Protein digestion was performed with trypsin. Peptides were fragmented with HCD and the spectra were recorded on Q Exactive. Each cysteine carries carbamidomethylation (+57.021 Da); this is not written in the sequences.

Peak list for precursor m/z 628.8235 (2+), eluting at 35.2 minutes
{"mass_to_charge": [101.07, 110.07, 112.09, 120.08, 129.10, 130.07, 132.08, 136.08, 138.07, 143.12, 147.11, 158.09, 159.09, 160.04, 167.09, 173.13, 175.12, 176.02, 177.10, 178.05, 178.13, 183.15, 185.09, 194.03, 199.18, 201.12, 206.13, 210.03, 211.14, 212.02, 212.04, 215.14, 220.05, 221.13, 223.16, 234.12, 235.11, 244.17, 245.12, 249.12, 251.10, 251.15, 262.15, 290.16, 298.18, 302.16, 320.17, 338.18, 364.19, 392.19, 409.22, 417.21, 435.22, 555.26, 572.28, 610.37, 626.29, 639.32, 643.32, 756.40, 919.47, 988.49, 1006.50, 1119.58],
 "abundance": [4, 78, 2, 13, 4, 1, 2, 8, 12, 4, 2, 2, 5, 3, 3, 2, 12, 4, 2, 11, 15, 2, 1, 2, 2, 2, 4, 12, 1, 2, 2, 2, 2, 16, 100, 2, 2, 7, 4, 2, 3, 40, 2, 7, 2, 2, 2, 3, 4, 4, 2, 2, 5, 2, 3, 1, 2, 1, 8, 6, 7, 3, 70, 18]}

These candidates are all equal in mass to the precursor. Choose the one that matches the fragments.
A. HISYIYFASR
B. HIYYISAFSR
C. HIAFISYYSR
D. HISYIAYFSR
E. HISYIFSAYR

D. Matches (b and y ions) = 9 for A, 6 for B, 5 for C, 11 for D and 9 for E.

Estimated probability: 99%
Annotation: y1 +R (175.12), y2 +S (262.15), y3 +F (409.22), y4 +Y (572.28), y5 +A (643.32), y6 +I (756.40), y7 +Y (919.47), y8 +S (1006.50), y9 +I (1119.58), b2 +HI (251.15), b3 +S (338.18), y1-NH3 (158.09), y2-NH3 (245.12), y3-NH3 (392.19), y4-NH3 (555.26), y5-NH3 (626.29), y8-H2O (988.49), b3-H2O (320.17), a2 (223.16), internal IS-CO (173.13), internal IS (201.12), internal AY (235.11), internal SY (251.10), internal ISY (364.19), internal SYIA (435.22), Imm-H (110.07), Imm-R-NH3 (112.09), Imm-F (120.08), Imm-Y (136.08)